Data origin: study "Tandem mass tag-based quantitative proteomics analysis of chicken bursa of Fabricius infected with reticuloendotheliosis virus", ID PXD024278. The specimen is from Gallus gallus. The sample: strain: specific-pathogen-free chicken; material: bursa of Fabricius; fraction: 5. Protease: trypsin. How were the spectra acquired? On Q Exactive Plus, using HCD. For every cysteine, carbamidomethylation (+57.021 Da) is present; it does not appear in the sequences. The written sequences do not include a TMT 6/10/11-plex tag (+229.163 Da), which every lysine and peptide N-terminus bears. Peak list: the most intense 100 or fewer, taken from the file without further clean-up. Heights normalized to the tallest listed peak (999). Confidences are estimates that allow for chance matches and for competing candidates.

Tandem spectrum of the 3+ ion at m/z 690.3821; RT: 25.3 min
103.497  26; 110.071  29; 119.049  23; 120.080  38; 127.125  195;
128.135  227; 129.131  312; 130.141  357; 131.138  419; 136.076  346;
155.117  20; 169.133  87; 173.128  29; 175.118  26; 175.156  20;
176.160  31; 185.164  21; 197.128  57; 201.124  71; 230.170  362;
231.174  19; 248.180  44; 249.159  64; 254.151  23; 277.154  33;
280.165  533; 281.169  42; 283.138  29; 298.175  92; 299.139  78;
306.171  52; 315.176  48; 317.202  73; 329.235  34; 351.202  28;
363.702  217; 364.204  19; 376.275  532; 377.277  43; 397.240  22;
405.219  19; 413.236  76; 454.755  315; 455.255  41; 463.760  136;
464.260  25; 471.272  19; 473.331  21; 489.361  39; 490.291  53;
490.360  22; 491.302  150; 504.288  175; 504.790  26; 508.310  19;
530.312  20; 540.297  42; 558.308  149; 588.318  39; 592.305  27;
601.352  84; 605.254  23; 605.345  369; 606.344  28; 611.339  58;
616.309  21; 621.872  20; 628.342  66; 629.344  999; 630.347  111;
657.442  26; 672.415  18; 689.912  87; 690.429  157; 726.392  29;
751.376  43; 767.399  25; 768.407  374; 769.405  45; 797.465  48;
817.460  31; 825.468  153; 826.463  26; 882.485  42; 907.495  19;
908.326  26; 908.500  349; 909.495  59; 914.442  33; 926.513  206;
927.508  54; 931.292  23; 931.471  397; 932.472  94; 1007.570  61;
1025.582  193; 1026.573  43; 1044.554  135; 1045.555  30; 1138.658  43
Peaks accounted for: 376.275 y1 +K, 491.302 y2 +D, 605.345 y3 +N, 768.407 y4 +Y, 931.471 y5 +Y, 1044.554 y6 +I, 317.202 b1 +S, 471.272 b3 +PG, 558.308 b4 +S, 629.344 b5 +A, 726.392 b6 +P, 825.468 b7 +V, 926.513 b8 +T, 1025.582 b9 +V, 1138.658 b10 +I, 588.318 y3-NH3, 751.376 y4-NH3, 914.442 y5-NH3, 540.297 b4-H2O, 611.339 b5-H2O, 908.500 b8-H2O, 1007.570 b9-H2O, 530.312 a4, 601.352 a5, 797.465 a7, 169.133 internal-PV-CO, 173.128 internal-VT-CO, 197.128 internal-PV, 201.124 internal-VT, 249.159 internal-IY-CO, 277.154 internal-IY, 280.165 internal-PVT-H2O, 298.175 internal-PVT, 136.076 Imm-Y, 230.170 intact tag, 127.125 reporter, 128.135 reporter, 129.131 reporter, 130.141 reporter, 131.138 reporter, 231.174 intact tag isotope, 281.169 internal-PVT-H2O isotope, 377.277 y1 isotope, 606.344 y3 isotope, 630.347 b5 isotope, 769.405 y4 isotope, 927.508 b8 isotope, 932.472 y5 isotope, 1045.555 y6 isotope
Ranked matches:
- SPGSAPVTVIYYNDK, probability 99%
Modified residues: only the fixed ones; Mass error: -0.1 ppm; Cleavages seen: 13 of 14; From protein: Ig-like domain-containing protein (A0A8V0ZVP0); Precursor neutral mass: 2068.124 Da